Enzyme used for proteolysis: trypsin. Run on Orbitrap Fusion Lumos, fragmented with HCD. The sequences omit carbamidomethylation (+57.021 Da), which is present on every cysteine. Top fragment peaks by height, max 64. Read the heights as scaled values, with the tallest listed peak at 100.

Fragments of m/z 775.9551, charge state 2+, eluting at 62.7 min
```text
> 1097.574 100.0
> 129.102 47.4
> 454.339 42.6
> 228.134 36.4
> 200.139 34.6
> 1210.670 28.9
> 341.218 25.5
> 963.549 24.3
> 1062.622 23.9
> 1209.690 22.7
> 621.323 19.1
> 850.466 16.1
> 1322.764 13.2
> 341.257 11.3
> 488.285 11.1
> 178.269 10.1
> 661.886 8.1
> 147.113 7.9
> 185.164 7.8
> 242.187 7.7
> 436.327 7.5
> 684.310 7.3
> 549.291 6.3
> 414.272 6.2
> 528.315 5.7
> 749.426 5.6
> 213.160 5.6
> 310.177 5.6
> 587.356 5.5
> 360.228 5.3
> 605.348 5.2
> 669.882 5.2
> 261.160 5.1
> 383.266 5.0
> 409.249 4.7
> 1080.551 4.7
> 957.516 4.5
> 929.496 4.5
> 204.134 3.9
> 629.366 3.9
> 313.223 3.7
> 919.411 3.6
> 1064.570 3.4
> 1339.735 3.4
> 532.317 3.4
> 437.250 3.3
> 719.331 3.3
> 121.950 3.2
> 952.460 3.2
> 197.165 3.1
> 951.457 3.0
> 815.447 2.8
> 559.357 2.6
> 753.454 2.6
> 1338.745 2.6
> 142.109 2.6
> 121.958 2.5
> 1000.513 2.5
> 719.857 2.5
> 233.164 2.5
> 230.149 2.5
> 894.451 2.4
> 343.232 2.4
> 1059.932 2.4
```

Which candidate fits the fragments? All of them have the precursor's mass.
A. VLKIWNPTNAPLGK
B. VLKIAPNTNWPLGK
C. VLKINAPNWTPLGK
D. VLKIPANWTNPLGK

D. Matched b and y ions stand at 11 for A, 13 for B, 12 for C and 16 for D.

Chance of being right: 0.99
Assignments:
147.11 → y1
204.13 → y2
414.27 → y4
528.32 → y5
629.37 → y6
815.45 → y7
929.50 → y8
1000.51 → y9
1097.57 → y10
549.29 → y10^2
1210.67 → y11
1338.75 → y12
669.88 → y12^2
213.16 → b2
341.26 → b3
454.34 → b4
129.10 → y1-H2O
1080.55 → y10-NH3
436.33 → b4-H2O
360.23 → b7-NH3^2
185.16 → a2
684.31 → int. PANWTN
Looks chimeric with: NILFVITKPDVYK [z=2] - b2 228.13, y2 310.18, b3 341.22, b4 488.29, b5 587.36, y5 621.32, y7 850.47, y8 963.55, y9 1062.62, y10 1209.69